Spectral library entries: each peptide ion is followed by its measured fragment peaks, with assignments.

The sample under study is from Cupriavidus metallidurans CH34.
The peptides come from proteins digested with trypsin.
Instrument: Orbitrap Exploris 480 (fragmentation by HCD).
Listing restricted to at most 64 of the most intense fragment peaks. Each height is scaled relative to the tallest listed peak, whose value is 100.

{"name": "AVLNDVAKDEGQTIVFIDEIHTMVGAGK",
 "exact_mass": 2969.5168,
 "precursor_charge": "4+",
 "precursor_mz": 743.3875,
 "peaks": [[204.1340, 46, "y2"], [213.1595, 27, "int(VL)"], [215.1386, 33, "int(TI)"], [219.1494, 38, "int(VF-CO)"], [228.1341, 34, "int(LN)"], [230.0766, 25, "int(ND)"], [233.1647, 37, "int(FI-CO)"], [245.0770, 21, "int(DE)"], [247.1443, 39, "int(VF)"], [261.1595, 14, "int(FI)"], [275.1709, 20, "y3"], [284.1974, 22, "b3"], [329.1438, 25, "int(NDV)"], [332.1924, 64, "y4"], [343.1604, 55, "int(LND)"], [358.1608, 20, "int(IDE)"], [360.2268, 14, "int(IVF)"], [376.1868, 16, "int(FID)"], [400.7052, 29, "y8²⁺"], [414.2331, 12, "y5-NH3"], [431.2607, 36, "y5"], [442.2298, 14, "int(VLND)"], [505.2290, 16, "int(FIDE)"], [513.2682, 24, "b5"], [562.2989, 31, "y6"], [563.2910, 17], [577.2750, 29], [579.2825, 32, "y11²⁺"], [586.2880, 17], [626.8188, 12, "y12-H2O²⁺"], [629.2927, 16], [635.8261, 30, "y12²⁺"], [636.3253, 32, "y12²⁺ iso1"], [643.3090, 12], [659.3003, 12], [663.3490, 68, "y7"], [700.3532, 16, "y13-H2O²⁺"], [709.3613, 61, "y13²⁺"], [712.3253, 21], [730.3401, 12], [758.8970, 45, "y14²⁺"], [772.3721, 13], [782.4045, 18, "y8-H2O"], [800.4058, 96, "y8"], [815.4277, 13, "y15²⁺"], [826.3866, 15], [856.4228, 13], [913.4933, 32, "y9"], [926.4396, 17], [939.4543, 12], [942.4749, 15], [1040.4811, 16], [1042.5297, 32, "y10"], [1058.4854, 14], [1070.5027, 13], [1086.5334, 18], [1139.5586, 12, "y11-H2O"], [1153.5482, 22], [1157.5632, 100, "y11"], [1171.5721, 28], [1270.6451, 62, "y12"], [1417.7141, 63, "y13"], [1419.7357, 23], [1516.7896, 28, "y14"]]}
Estimated confidence: firm, 99%

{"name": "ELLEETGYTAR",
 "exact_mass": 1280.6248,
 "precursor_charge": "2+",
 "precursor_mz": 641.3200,
 "peaks": [[136.0755, 13, "Imm-Y"], [141.0656, 4, "int(TG-H2O)"], [141.1020, 6], [147.1126, 8], [158.0920, 4, "y1-NH3"], [159.0761, 4, "int(TG)"], [169.0971, 4], [175.1188, 31, "y1"], [185.1650, 7], [186.1227, 3], [195.0762, 4], [197.1287, 16], [199.1805, 3], [204.1342, 4], [215.1386, 100, "a2"], [225.1237, 13, "b2-H2O"], [226.1189, 3], [230.1494, 4], [241.0817, 5, "int(EE-H2O)"], [243.1335, 76, "b2"], [246.1559, 4, "y2"], [249.1236, 9], [259.0926, 8, "int(EE)"], [294.1477, 10], [313.1497, 4], [322.1383, 4, "int(TGY)"], [330.1785, 4, "y3-NH3"], [338.2076, 10, "b3-H2O"], [342.1312, 4], [347.2039, 10, "y3"], [356.2171, 3, "b3"], [369.1777, 4], [372.1800, 6], [375.2331, 5], [393.2166, 6], [467.2399, 3], [484.2861, 5], [495.2250, 3], [510.2669, 7, "y4"], [517.2639, 4], [518.2616, 5], [567.2883, 30, "y5"], [577.3343, 25], [590.3066, 4], [618.3186, 6], [624.3284, 4], [625.3284, 5], [667.3162, 3], [668.3361, 52, "y6"], [672.3784, 5], [689.3594, 6], [779.3672, 8, "y7-H2O"], [797.3771, 70, "y7"], [820.4009, 4], [908.4122, 16, "y8-H2O"], [926.4186, 73, "y8"], [936.4739, 4], [937.4551, 4], [938.4495, 4], [1004.4816, 7], [1021.5035, 3, "y9-H2O"], [1039.5046, 44, "y9"], [1041.4875, 4], [1068.5017, 4]]}
Estimated confidence: firm, 99%

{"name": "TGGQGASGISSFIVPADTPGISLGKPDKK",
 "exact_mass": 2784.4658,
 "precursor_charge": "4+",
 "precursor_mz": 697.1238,
 "peaks": [[197.1290, 13, "int(VP)"], [207.1121, 8], [213.0878, 9, "int(PD)"], [215.1391, 16], [243.1336, 10], [275.2078, 30, "y2"], [284.1244, 48, "int(PAD)"], [344.1551, 9, "b4"], [357.1784, 8], [367.1600, 14], [377.2018, 9], [385.1711, 37, "int(PADT)"], [398.1963, 15], [443.2063, 8], [487.2879, 34, "y4"], [508.6176, 20, "y15³⁺"], [556.2700, 8], [570.3463, 23, "y11²⁺"], [570.8365, 14], [598.2838, 12], [605.3130, 10], [620.8702, 11, "y12²⁺"], [652.3272, 9], [653.3893, 13], [672.4023, 17, "y6"], [678.3680, 9, "y13²⁺"], [703.3712, 12], [711.3419, 9, "b9-H2O"], [713.8979, 7, "y14²⁺"], [714.3970, 8, "y14²⁺ iso1"], [719.4086, 11], [729.3632, 17, "b9"], [734.3557, 12], [753.4208, 20, "y15-H2O²⁺"], [754.4345, 7], [762.4255, 100, "y15²⁺"], [795.3894, 14], [811.9611, 17, "y16²⁺"], [818.4064, 9], [853.4506, 9], [862.4527, 11], [865.4821, 11], [867.4051, 16], [868.3840, 9], [871.4660, 10], [872.5163, 27, "y8"], [881.4270, 18], [885.4022, 19, "b11-H2O"], [894.4467, 9], [903.4211, 10, "b11"], [928.4836, 13], [966.4915, 8], [1012.4693, 16], [1014.5186, 33], [1015.4813, 11], [1032.4696, 23, "b12-H2O"], [1042.6243, 13, "y10"], [1050.4735, 20, "b12"], [1139.6780, 71, "y11"], [1141.6691, 17], [1163.5876, 13, "b13"], [1168.5535, 18], [1240.7126, 12, "y12"], [1355.7515, 12, "y13"]]}
Estimated confidence: firm, 99%

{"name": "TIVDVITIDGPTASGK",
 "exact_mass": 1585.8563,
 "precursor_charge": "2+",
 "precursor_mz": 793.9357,
 "peaks": [[158.0932, 3], [171.1136, 4], [172.0717, 11], [175.1185, 17], [183.1127, 4], [187.1103, 4, "y2-NH3"], [187.1438, 100, "a2"], [197.1287, 6, "b2-H2O"], [204.1334, 5, "y2"], [215.1034, 9, "int(VD)"], [215.1387, 68, "b2"], [242.1495, 7], [250.1187, 4], [268.1665, 3], [279.0984, 7], [290.1147, 4], [291.1663, 11, "y3"], [298.1396, 5], [313.1877, 5], [314.1708, 11, "int(VDV)"], [314.2108, 5, "b3"], [328.1154, 5], [328.1860, 7, "int(IVD)"], [362.2032, 8, "y4"], [384.2229, 4], [393.2223, 4], [397.2066, 11], [411.2206, 14, "b4-H2O"], [414.1961, 4, "int(PTASG)"], [429.2332, 30, "b4"], [442.1959, 4], [464.2616, 8], [491.1767, 6], [500.3035, 5], [508.2018, 4], [510.2922, 13, "b5-H2O"], [524.3073, 5], [528.3028, 11, "b5"], [560.3060, 14, "y6"], [599.3174, 5, "y7-H2O"], [617.3254, 52, "y7"], [623.3813, 4, "b6-H2O"], [632.8771, 4], [634.3675, 16], [705.4024, 21], [714.3597, 4], [732.3533, 36, "y8"], [776.4376, 20], [827.4297, 4, "y9-H2O"], [845.4346, 19, "y9"], [907.4807, 19], [946.4861, 41, "y10"], [957.5851, 4], [1008.5335, 20], [1059.5667, 33, "y11"], [1137.5751, 9], [1151.6677, 5], [1158.6320, 7, "y12"], [1159.6539, 3], [1252.5779, 12], [1253.5992, 6], [1273.6553, 14, "y13"], [1372.7306, 9, "y14"], [1436.7981, 4]]}
Estimated confidence: firm, 99%